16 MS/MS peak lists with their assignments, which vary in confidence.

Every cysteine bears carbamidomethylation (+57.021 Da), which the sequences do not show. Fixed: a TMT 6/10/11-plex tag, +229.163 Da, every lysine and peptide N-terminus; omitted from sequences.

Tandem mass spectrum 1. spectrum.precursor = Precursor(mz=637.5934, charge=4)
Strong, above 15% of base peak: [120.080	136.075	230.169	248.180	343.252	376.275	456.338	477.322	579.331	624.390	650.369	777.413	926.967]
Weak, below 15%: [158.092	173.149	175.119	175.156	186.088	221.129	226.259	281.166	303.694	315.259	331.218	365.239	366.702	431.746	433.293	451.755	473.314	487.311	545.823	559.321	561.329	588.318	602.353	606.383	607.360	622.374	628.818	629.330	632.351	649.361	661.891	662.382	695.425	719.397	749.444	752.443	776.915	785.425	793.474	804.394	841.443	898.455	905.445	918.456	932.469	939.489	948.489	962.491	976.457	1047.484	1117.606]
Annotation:
mz,ion
376.275,y1
477.322,y2
624.390,y3
695.425,y4
752.443,y5
331.218,b1
579.331,b3
650.369,b4
749.444,b5
661.891,b8^2
719.397,b9^2
776.915,b10^2
898.455,b12^2
926.967,b13^2
962.491,b14^2
606.383,y3-18
607.360,y3-17
303.694,y3-18^2
561.329,b3-18
632.351,b4-18
918.456,b13-17^2
622.374,a4
588.318,int(KDD)
120.080,imm F
230.169,intact tag
777.413,b10^2 13C
Shortlist:
1. TFTAVSEKDDQDGAFTK (prob. 99%)
Monoisotopic mass: 2546.3473 Da; Cleavages seen: 12 of 16; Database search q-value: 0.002; Neutral mass: 2546.344 Da; Residues the ladder does not order: F2-T3, S6-K8, Q11-D12

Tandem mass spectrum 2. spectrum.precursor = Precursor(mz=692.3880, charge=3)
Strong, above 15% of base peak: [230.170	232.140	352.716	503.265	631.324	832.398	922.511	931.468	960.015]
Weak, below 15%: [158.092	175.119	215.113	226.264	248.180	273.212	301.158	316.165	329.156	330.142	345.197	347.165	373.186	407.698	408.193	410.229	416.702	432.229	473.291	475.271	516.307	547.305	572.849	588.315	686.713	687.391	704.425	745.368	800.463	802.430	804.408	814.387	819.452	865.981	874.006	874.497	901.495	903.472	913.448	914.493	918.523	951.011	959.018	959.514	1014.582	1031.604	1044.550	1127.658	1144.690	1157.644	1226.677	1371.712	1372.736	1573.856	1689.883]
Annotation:
mz,ion
175.119,y1
232.140,y2
347.165,y3
704.425,y4
352.716,y4^2
819.452,y5
410.229,y5^2
918.523,y6
1031.604,y7
516.307,y7^2
1144.690,y8
572.849,y8^2
865.981,y14^2
345.197,b1
432.229,b2
503.265,b3
631.324,b4
745.368,b5
832.398,b6
931.468,b7
1044.550,b8
1157.644,b9
922.511,b13^2
158.092,y1-17
215.113,y2-17
329.156,y3-18
330.142,y3-17
687.391,y4-17
802.430,y5-17
901.495,y6-17
1014.582,y7-17
1127.658,y8-17
814.387,b6-18
913.448,b7-18
475.271,a3
804.408,a6
903.472,a7
686.713,precursor-17^3
473.291,int(DK)
588.315,int(DKN(deam))
230.170,intact tag
Shortlist:
1. DSAQNSVIIVDKN(deam)GR (prob. 99%)
Monoisotopic mass: 2074.1424 Da; Cleavages seen: 14 of 14; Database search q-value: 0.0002; Neutral mass: 2074.142 Da; Residues the ladder does not order: none

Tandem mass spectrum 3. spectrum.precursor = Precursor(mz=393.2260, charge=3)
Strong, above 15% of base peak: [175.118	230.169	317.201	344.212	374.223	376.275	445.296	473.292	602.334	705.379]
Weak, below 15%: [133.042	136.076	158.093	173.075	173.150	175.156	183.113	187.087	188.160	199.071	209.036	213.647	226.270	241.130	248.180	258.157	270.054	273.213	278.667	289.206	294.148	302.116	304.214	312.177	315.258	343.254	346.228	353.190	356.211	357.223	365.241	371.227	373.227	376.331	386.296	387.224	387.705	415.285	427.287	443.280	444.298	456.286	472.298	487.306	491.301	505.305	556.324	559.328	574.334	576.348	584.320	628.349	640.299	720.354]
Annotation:
mz,ion
376.275,y1
487.306,y2
574.334,y3
705.379,y4
353.190,y4^2
317.201,b1
374.223,b2
473.292,b3
556.324,y3-18
278.667,y3-18^2
356.211,b2-18
289.206,a1
346.228,a2
445.296,a3
387.224,precursor-18^3
199.071,int(SE(-h2o))
230.169,intact tag
Shortlist:
1. SGVMSE(-h2o)K (prob. 45%)
2. SGVMS(-h2o)EK (prob. 45%)
The fragments leave the site open.
Neutral mass: 1176.656 Da

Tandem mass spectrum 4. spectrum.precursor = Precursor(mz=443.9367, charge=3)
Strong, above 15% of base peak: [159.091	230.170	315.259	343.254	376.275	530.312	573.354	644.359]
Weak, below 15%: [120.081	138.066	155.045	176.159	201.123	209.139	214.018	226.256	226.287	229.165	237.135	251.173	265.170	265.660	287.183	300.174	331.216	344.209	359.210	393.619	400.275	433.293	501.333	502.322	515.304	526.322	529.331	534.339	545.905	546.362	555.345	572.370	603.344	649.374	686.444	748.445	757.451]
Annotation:
mz,ion
376.275,y1
433.293,y2
502.322,y3
573.354,y4
287.183,y4^2
686.444,y5
343.254,b1
529.331,b2
644.359,b3
757.451,b4
555.345,y4-18
315.259,a1
501.333,a2
159.091,imm W
230.170,intact tag
Shortlist:
1. IWDLAS(-h2o)GK (prob. 90%)
Monoisotopic mass: 1328.7858 Da; Cleavages seen: 7 of 7; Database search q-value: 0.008; Neutral mass: 1328.788 Da; Residues the ladder does not order: none

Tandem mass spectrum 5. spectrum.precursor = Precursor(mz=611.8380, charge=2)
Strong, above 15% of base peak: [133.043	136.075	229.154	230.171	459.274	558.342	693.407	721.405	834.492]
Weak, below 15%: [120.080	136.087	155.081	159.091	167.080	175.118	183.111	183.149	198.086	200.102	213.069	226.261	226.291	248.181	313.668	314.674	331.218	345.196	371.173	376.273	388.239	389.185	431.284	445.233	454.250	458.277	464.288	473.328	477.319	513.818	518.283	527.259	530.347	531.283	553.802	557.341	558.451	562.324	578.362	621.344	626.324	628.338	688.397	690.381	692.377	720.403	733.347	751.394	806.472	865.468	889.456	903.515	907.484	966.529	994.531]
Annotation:
mz,ion
229.154,y2
389.185,y3
331.218,b1
388.239,b2
459.274,b3
558.342,b4
721.405,b5
834.492,b6
994.531,b7
371.173,y3-18
431.284,a3
530.347,a4
693.407,a5
966.529,a7
133.043,imm C(cam)
136.075,imm Y
230.171,intact tag
Shortlist:
1. TGAVYLCPL (prob. 99%)
Monoisotopic mass: 1221.6630 Da; Cleavages seen: 7 of 8; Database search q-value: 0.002; Neutral mass: 1221.661 Da; Residues the ladder does not order: P8-L9

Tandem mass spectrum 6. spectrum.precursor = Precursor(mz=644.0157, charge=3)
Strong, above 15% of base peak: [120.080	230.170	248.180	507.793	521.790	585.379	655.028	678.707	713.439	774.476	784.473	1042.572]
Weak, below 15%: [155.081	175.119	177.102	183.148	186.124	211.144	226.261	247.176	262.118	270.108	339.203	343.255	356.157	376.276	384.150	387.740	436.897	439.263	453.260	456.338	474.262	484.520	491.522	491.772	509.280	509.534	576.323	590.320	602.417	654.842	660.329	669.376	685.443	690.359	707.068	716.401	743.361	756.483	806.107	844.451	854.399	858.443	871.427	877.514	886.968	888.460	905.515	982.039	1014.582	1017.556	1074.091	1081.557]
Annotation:
mz,ion
175.119,y1
474.262,y4
660.329,y6
343.255,b1
456.338,b2
585.379,b3
713.439,b4
784.473,b5
743.361,y7-64
871.427,y8-64
1081.557,y10-64
685.443,a4
756.483,a5
230.170,intact tag
Shortlist:
1. LIEQAPIQM(ox)GEEAVR isolated at M+1 (prob. 95%)
Monoisotopic mass: 1928.0240 Da; Cleavages seen: 8 of 14; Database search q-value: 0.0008; Neutral mass: 1929.025 Da (M+1 peak); Residues the ladder does not order: P6-M9, G10-E11, E12-V14

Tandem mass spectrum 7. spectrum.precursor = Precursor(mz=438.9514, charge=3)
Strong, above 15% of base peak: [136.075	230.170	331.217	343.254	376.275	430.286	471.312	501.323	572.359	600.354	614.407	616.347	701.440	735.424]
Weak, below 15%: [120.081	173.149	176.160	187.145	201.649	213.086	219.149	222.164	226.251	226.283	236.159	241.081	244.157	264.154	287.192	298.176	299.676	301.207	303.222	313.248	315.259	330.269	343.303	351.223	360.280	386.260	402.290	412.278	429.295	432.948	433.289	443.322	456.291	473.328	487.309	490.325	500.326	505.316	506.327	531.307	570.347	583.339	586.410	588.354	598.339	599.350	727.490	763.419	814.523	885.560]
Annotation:
mz,ion
376.275,y1
505.316,y2
588.354,y3
701.440,y4
351.223,y4^2
814.523,y5
885.560,y6
331.217,b1
430.286,b2
501.323,b3
614.407,b4
727.490,b5
487.309,y2-18
244.157,y2-18^2
570.347,y3-18
412.278,b2-18
303.222,a1
402.290,a2
473.328,a3
586.410,a4
432.948,precursor-18^3
230.170,intact tag
Shortlist:
1. TVALLT(-h2o)EK (prob. 85%)
Monoisotopic mass: 1313.8324 Da; Cleavages seen: 7 of 7; Neutral mass: 1313.832 Da; Residues the ladder does not order: none

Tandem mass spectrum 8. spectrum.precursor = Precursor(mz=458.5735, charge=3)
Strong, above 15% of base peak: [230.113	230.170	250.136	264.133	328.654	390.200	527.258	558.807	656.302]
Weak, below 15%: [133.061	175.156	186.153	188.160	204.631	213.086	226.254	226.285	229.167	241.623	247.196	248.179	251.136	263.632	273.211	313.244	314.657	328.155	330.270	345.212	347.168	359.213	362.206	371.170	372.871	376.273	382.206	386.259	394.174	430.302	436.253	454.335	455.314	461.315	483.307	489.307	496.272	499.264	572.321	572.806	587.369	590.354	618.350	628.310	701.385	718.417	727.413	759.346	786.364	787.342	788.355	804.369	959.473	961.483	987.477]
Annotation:
mz,ion
133.061,y1
230.113,y2
587.369,y3
718.417,y4
390.200,b1
527.258,b2
264.133,b2^2
656.302,b3
328.654,b3^2
787.342,b4
394.174,b4^2
572.806,b5^2
213.086,y2-17
701.385,y4-17
362.206,a1
499.264,a2
628.310,a3
759.346,a4
455.314,int(KP)
489.307,int(MK)
618.350,int(EMK)
230.170,intact tag
Shortlist:
1. CHEMKPN (prob. 99%)
Monoisotopic mass: 1372.6997 Da; Cleavages seen: 6 of 6; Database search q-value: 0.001; Neutral mass: 1372.699 Da; Residues the ladder does not order: none

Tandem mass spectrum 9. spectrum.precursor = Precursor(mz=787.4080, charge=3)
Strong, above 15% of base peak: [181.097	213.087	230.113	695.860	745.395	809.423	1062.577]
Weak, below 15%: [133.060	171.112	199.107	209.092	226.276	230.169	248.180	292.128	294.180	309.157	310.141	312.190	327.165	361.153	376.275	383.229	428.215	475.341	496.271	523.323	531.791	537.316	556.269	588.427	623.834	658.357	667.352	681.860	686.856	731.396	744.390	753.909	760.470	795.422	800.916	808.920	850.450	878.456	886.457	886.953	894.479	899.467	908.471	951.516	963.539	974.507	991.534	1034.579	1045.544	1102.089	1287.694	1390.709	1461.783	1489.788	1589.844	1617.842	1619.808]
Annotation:
mz,ion
133.060,y1
230.113,y2
361.153,y3
878.456,b5
991.534,b6
496.271,b6^2
1062.577,b7
531.791,b7^2
623.834,b9^2
667.352,b10^2
1390.709,b11
695.860,b11^2
1489.788,b12
745.395,b12^2
1617.842,b13
809.423,b13^2
908.471,b15^2
213.087,y2-17
974.507,b6-17
1045.544,b7-17
686.856,b11-18^2
800.916,b13-17^2
899.467,b15-18^2
963.539,a6
1034.579,a7
1461.783,a12
1589.844,a13
171.112,int(PT-28)
181.097,int(PT-18)
199.107,int(PT)
294.180,int(PTL-18)
309.157,int(QPT-18)
312.190,int(PTL)
327.165,int(QPT)
383.229,int(PTLA)
428.215,int(PSSGV)
556.269,int(PSSGVQ)
230.169,intact tag
Shortlist:
1. ERESFLAPSSGVQPTLAMPN (prob. 99%)
Monoisotopic mass: 2359.2045 Da; Cleavages seen: 12 of 19; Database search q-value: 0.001; Neutral mass: 2359.202 Da; Residues the ladder does not order: E1-F5, P8-S9, P14-T15, L16-A17

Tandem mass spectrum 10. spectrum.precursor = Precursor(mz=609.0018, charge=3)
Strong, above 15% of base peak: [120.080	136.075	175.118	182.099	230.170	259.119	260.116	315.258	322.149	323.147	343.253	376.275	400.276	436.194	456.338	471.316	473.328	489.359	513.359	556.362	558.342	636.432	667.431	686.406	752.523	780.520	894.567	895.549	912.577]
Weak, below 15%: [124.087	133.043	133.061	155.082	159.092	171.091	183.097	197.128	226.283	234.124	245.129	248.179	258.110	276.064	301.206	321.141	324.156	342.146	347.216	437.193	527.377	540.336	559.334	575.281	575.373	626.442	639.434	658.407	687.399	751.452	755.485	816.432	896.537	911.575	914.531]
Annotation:
mz,ion
376.275,y1
489.359,y2
636.432,y3
751.452,y4
301.206,b1
400.276,b2
471.316,b3
558.342,b4
686.406,b5
914.531,b7
540.336,b4-18
658.407,a5
120.080,imm F
133.043,imm C(cam)
230.170,intact tag
Shortlist:
1. AVASQLDCN(deam)FLK (prob. 99%)
Monoisotopic mass: 1823.9857 Da; Cleavages seen: 10 of 11; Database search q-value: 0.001; Neutral mass: 1823.984 Da; Residues the ladder does not order: L6-D7

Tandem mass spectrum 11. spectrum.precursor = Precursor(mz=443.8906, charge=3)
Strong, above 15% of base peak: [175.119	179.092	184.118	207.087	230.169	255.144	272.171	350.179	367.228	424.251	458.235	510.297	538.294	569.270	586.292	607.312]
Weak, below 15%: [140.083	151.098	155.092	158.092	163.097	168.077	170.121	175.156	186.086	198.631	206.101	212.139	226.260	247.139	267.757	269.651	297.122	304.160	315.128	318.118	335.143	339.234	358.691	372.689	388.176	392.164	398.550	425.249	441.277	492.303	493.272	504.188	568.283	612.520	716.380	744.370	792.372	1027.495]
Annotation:
mz,ion
175.119,y1
272.171,y2
458.235,y4
586.292,y5
792.372,y7
367.228,b1
184.118,b1^2
424.251,b2
538.294,b3
269.651,b3^2
607.312,b4
304.160,b4^2
744.370,b5
372.689,b5^2
158.092,y1-17
255.144,y2-17
568.283,y5-18
569.270,y5-17
388.176,y7-17^2
339.234,a1
510.297,a3
716.380,a5
179.092,int(S(-h2o)H-28)
186.086,int(QG)
207.087,int(S(-h2o)H)
315.128,int(QGE)
335.143,int(S(-h2o)HQ)
392.164,int(S(-h2o)HQG)
230.169,intact tag
Shortlist:
1. HGNS(-h2o)HQGEPR (prob. 90%)
Monoisotopic mass: 1328.6537 Da; Cleavages seen: 8 of 9; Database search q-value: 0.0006; Neutral mass: 1328.650 Da; Residues the ladder does not order: G7-E8

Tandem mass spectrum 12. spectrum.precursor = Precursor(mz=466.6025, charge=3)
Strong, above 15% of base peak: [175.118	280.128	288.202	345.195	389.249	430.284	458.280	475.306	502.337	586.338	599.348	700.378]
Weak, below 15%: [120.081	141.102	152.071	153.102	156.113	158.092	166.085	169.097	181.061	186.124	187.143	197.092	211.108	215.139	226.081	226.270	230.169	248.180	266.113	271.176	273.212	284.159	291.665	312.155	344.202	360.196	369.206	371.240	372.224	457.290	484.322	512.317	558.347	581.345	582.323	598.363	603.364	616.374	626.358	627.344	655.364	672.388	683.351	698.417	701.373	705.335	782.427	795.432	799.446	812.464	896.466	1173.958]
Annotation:
mz,ion
175.118,y1
288.202,y2
389.249,y3
502.337,y4
599.348,y5
698.417,y6
812.464,y7
345.195,b1
458.280,b2
586.338,b3
700.378,b4
799.446,b5
896.466,b6
158.092,y1-17
271.176,y2-17
371.240,y3-18
372.224,y3-17
186.124,y3-18^2
484.322,y4-18
581.345,y5-18
582.323,y5-17
291.665,y5-17^2
795.432,y7-17
683.351,b4-17
782.427,b5-17
430.284,a2
558.347,a3
672.388,a4
169.097,int(VN(-nh3)-28)
187.143,int(IT-28)
197.092,int(VN(-nh3))
211.108,int(N(-nh3)I)
215.139,int(IT)
312.155,int(N(-nh3)IT)
230.169,intact tag
Shortlist:
1. DLQNVN(-nh3)ITLR (prob. 75%)
Neutral mass: 1396.786 Da

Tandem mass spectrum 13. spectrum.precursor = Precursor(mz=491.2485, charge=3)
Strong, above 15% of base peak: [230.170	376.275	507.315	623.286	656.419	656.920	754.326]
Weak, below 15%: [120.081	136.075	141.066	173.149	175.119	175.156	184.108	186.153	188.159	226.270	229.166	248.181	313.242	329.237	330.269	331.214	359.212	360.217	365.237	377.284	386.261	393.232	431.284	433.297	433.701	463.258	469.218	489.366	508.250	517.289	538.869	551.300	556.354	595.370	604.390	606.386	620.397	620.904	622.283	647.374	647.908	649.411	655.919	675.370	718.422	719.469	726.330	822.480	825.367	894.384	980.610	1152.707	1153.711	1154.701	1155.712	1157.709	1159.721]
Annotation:
mz,ion
376.275,y1
507.315,y2
647.374,y4
393.232,b1
623.286,b3
754.326,b4
825.367,b5
894.384,b6
365.237,a1
726.330,a4
136.075,imm Y
230.170,intact tag
Shortlist:
1. YDDMAS(-h2o)AMK (prob. 90%)
Monoisotopic mass: 1470.7253 Da; Cleavages seen: 7 of 8; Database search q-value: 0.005; Neutral mass: 1470.724 Da; Residues the ladder does not order: none

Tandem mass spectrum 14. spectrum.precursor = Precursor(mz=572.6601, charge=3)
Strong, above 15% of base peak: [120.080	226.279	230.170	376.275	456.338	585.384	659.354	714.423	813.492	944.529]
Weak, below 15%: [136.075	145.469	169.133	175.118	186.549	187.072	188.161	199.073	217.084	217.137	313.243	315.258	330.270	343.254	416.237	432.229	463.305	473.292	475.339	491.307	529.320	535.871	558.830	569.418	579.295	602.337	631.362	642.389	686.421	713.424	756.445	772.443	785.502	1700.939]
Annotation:
mz,ion
376.275,y1
473.292,y2
602.337,y3
659.354,y4
772.443,y5
343.254,b1
456.338,b2
585.384,b3
714.423,b4
813.492,b5
944.529,b6
315.258,a1
785.502,a5
187.072,int(GE)
230.170,intact tag
Shortlist:
1. LIEEVMIGED(-h2o)K (prob. 55%)
2. LIEEVMIGE(-h2o)DK (prob. 35%)
The fragments leave the site open.
Neutral mass: 1714.958 Da

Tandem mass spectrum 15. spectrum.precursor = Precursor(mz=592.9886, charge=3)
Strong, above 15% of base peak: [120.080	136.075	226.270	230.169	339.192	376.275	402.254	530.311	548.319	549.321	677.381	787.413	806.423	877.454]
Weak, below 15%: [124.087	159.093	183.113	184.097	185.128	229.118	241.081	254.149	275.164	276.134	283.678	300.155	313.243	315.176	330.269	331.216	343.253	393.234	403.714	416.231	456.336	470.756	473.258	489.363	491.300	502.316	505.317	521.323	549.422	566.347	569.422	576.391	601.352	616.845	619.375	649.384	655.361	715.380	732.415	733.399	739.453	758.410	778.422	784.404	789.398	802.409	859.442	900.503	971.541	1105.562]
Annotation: nothing assigned
Shortlist: unidentified
Neutral mass: 1775.944 Da

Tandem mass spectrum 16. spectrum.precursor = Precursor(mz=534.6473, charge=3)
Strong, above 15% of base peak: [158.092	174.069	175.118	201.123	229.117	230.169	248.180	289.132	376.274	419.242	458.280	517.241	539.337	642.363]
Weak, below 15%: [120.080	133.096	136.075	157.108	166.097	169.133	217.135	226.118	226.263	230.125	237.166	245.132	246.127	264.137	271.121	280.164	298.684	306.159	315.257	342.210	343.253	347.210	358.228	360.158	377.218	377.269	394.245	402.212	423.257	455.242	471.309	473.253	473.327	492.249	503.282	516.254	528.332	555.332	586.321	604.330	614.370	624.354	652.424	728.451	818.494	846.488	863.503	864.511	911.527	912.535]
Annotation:
mz,ion
376.274,y1
539.337,y2
652.424,y3
343.253,b1
458.280,b2
555.332,b3
642.363,b4
846.488,y5-17
423.257,y5-18^2
624.354,b4-18
315.257,a1
614.370,a4
136.075,imm Y
230.169,intact tag
Shortlist:
1. LDPSPQT(-h2o)IYK (prob. 85%)
Monoisotopic mass: 1600.9230 Da; Cleavages seen: 7 of 9; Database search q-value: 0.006; Neutral mass: 1600.920 Da; Residues the ladder does not order: P5-T7

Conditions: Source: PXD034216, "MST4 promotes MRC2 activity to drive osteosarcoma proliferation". Derived from Homo sapiens. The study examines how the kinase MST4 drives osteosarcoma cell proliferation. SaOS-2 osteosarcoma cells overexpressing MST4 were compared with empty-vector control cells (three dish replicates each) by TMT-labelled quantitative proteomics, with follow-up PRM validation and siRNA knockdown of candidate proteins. Experimental condition: strain: SaOS-2; material: osteosarcoma cells; tmt mix: MST4 overexpression and empty vector control, three replicates each. Digestion enzyme: trypsin. Fragmentation: HCD; instrument: Orbitrap Fusion.